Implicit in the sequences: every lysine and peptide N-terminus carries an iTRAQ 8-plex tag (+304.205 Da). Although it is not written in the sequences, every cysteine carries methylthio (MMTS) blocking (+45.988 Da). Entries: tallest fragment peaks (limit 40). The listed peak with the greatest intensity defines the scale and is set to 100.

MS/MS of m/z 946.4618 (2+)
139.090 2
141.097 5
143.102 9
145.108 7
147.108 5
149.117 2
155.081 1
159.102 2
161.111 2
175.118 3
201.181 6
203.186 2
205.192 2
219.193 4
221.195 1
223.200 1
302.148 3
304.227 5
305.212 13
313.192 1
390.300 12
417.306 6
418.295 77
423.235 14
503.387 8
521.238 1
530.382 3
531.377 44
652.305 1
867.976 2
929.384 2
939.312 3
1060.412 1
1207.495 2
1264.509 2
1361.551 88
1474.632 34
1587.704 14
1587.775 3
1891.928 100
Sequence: IIPGFMCQGGDFTR, probability 0.99
Modifications: only the fixed ones
Molecular formula: C76[13C]7H130N21[15N]O22S3
Calculated monoisotopic mass: 1890.9097 Da
Precursor error: -0.4 ppm
Share of listed intensity explained: 82%
Backbone bonds with an ion: 7 of 13
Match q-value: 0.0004
Measured neutral mass: 1890.909 Da
Interpreted peaks:
m/z 1891.928: precursor
m/z 1361.551: y12
m/z 418.295: b1
m/z 531.377: b2
m/z 1474.632: y13
m/z 423.235: y3
m/z 305.212: intact tag
m/z 390.300: a1
m/z 503.387: a2
m/z 175.118: y1
m/z 302.148: int(PGF)
m/z 1264.509: y11
m/z 1060.412: y9
m/z 155.081: int(PG)
m/z 652.305: y6
m/z 521.238: y4-NH3

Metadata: Taxon: Homo sapiens. Experimental condition: strain: Calu-3; material: cells. Digestion protease: trypsin. Instrument = TripleTOF 5600.